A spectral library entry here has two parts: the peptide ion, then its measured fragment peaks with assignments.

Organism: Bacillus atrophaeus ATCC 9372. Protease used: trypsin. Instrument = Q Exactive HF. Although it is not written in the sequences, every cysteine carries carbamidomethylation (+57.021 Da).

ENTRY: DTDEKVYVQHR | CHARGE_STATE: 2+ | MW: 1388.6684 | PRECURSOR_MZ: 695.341
mass,I [%],Ion
1174.3674,17,
929.5331,26,y7
801.4309,56,y6
702.3656,100,y5
688.3127,25,b6
686.3387,27,parent-H2O²⁺
637.8237,23,y10²⁺
581.2952,18,
539.3027,28,y4
465.2665,15,y7²⁺
440.2356,21,y3
332.1104,17,b3
312.1723,15,y2
289.5927,19,
240.1329,17,
178.6384,14,
175.1181,36,y1
133.3544,13,
129.1020,43,
110.8387,16,
Chance of being right: 99%